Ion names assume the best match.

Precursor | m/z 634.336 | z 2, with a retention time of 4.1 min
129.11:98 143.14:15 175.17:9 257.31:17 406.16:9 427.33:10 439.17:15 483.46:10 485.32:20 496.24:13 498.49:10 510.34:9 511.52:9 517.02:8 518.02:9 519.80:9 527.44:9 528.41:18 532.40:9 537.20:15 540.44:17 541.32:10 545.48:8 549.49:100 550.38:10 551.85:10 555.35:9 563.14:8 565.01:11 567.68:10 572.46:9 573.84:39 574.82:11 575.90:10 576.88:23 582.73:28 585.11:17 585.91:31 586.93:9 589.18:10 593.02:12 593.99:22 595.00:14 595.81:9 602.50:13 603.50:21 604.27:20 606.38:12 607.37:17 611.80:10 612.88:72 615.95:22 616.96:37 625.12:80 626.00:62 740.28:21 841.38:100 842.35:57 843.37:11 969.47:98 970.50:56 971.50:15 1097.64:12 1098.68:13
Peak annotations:
  175.17 y1+ +R
  439.17 y3+ +TY
  496.24 y4+ +G
  740.28 y6+ +DE
  841.38 y7+ +T
  969.47 y8+ +K
  485.32 y8++
  1097.64 y9+ +K
  549.49 y9++
  427.33 b4+
  528.41 b5+ +T
  510.34 b5-H2O+
  143.14 a2+
  842.35 y7+ isotope
  970.50 y8+ isotope
Proposed sequence: GIKKTDEGTYR (0.99)
Formula: C54H90N16O19
Explained intensity: 37%
Cleavages seen: 7 of 10
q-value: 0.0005
Observed mass: 1266.657 Da

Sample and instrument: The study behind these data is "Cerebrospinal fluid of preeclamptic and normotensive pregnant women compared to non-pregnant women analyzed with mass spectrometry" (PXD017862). The biological material was derived from Homo sapiens. Experimental condition: material: cerebrospinal fluid. Peptides were generated by digestion with trypsin. Recorded with HCD fragmentation (instrument: Orbitrap Fusion Lumos). Fragment tolerance: 0.5 m/z.